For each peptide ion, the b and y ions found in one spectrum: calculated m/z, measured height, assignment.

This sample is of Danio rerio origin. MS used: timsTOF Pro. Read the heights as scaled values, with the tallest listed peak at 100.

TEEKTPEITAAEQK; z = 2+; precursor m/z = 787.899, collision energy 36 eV
231.098 44 b2
360.140 32 b3
404.214 36 y3
475.251 20 y4
488.235 50 b4
546.288 26 y5
589.283 100 b5
647.336 44 y6
760.420 16 y7
815.378 40 b7
928.462 7 b8
986.515 55 y9
1029.510 21 b9
1087.563 50 y10
1100.547 7 b10
1215.658 10 y11
1300.627 17 b12

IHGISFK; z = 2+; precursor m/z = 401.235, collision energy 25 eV
251.150 26 b2
294.181 22 y2
308.172 44 b3
381.213 53 y3
421.256 14 b4
494.297 21 y4
508.288 27 b5
551.319 100 y5
655.356 5 b6
688.378 37 y6

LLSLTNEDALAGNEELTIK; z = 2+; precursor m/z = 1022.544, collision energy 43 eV
227.175 19 b2
260.197 19 y2
314.207 100 b3
361.245 40 y3
427.292 67 b4
474.329 65 y4
528.339 16 b5
603.371 50 y5
642.382 23 b6
732.414 47 y6
771.425 34 b7
846.457 27 y7
886.452 54 b8
903.478 6 y8
957.489 26 b9
974.515 23 y9
1070.573 5 b10
1087.599 70 y10
1141.610 36 b11
1158.636 5 y11
1198.631 16 b12
1273.663 35 y12
1312.674 14 b13
1402.706 5 y13
1516.749 13 y14
1617.797 15 y15

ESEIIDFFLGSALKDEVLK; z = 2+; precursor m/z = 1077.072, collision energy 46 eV
260.197 42 y2
346.124 73 b3
359.265 40 y3
459.209 38 b4
488.308 25 y4
572.293 100 b5
603.335 59 y5
687.320 47 b6
731.430 39 y6
834.388 10 b7
844.514 66 y7
915.551 32 y8
981.456 33 b8
1002.583 26 y9
1059.604 10 y10
1094.540 23 b9
1319.757 11 y12

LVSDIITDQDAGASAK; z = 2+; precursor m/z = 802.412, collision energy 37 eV
300.192 5 b3
305.182 38 y3
376.219 5 y4
415.219 56 b4
433.241 27 y5
504.278 19 y6
528.303 100 b5
619.305 19 y7
641.387 31 b6
742.435 10 b7
747.363 46 y8
857.461 13 b8
862.390 48 y9
963.438 48 y10
985.520 30 b9
1076.522 40 y11
1100.547 24 b10
1189.606 11 y12
1304.633 5 y13
1391.665 16 y14

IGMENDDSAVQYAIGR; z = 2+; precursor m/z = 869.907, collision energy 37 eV
232.140 39 y2
302.153 35 b3
345.224 46 y3
416.262 31 y4
431.196 17 b4
545.239 22 b5
579.325 67 y5
660.266 34 b6
707.383 100 y6
775.293 44 b7
806.452 71 y7
862.325 9 b8
877.489 30 y8
933.362 19 b9
964.521 32 y9
1032.430 18 b10
1079.548 19 y10
1194.575 18 y11
1308.618 31 y12

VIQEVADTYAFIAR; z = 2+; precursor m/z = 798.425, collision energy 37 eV
341.218 17 b3
359.240 100 y3
470.261 92 b4
569.329 38 b5
577.346 44 y5
640.366 19 b6
740.409 75 y6
841.457 52 y7
956.484 17 y8
1027.521 94 y9
1255.632 19 y11
1350.694 87 b12

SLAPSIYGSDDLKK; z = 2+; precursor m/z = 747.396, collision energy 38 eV
201.123 42 b2
272.160 65 b3
275.208 59 y2
369.213 32 b4
388.292 60 y3
456.245 11 b5
503.319 26 y4
569.329 36 b6
618.346 44 y5
705.378 54 y6
732.393 48 b7
762.399 67 y7
925.463 100 y8
1038.547 28 y9
1106.500 7 b11
1125.579 9 y10
1219.584 7 b12
1222.631 35 y11
1293.668 27 y12

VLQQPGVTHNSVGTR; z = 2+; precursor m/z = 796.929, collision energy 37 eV
213.160 11 b2
276.167 23 y2
333.188 43 y3
341.218 50 b3
432.257 11 y4
469.277 100 b4
519.289 43 y5
566.330 54 b5
623.351 35 b6
633.331 46 y6
722.420 19 b7
770.390 30 y7
823.467 29 b8
871.438 51 y8
960.526 18 b9
970.506 23 y9
1027.528 43 y10
1124.581 72 y11
1252.639 39 y12
1380.698 9 y13

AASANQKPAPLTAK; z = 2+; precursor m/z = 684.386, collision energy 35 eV
218.150 13 y2
230.114 9 b3
301.151 30 b4
319.198 42 y3
415.194 48 b5
432.282 41 y4
529.334 56 y5
543.252 35 b6
600.372 12 y6
671.347 33 b7
697.424 100 y7
768.400 20 b8
825.519 43 y8
839.437 7 b9
953.578 27 y9
1049.574 22 b11
1067.621 6 y10
1138.658 24 y11
1150.621 18 b12
1221.659 16 b13

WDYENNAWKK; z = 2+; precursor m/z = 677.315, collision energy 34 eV
275.208 100 y2
302.114 50 b2
461.287 57 y3
465.177 32 b3
532.324 40 y4
594.219 46 b4
646.367 54 y5
708.262 34 b5
760.410 65 y6
822.305 11 b6
889.453 78 y7
893.342 30 b7
1052.516 20 y8
1167.543 33 y9
1207.517 20 b9

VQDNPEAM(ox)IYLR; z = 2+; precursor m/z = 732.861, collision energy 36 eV
228.134 88 b2
288.203 59 y2
343.161 40 b3
451.266 98 y3
457.204 63 b4
554.257 52 b5
564.350 45 y4
683.299 10 b6
711.386 34 y5
782.423 59 y6
911.466 29 y7
1008.518 100 y8
1122.561 12 y9
1237.588 31 y10

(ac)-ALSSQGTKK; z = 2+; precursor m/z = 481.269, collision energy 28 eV
227.139 20 b2
275.208 14 y2
376.255 35 y3
433.277 9 y4
529.262 12 b5
561.336 19 y5
586.283 9 b6
648.367 45 y6
735.400 100 y7
848.484 25 y8

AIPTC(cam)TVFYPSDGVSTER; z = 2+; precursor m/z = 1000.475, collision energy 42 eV
405.209 23 y3
492.241 22 y4
543.260 45 b5
591.310 29 y5
644.307 53 b6
648.331 66 y6
743.376 71 b7
763.358 21 y7
850.390 21 y8
890.444 40 b8
947.443 100 y9
1053.507 23 b9
1110.506 22 y10
1150.560 29 b10
1257.575 27 y11
1457.691 9 y13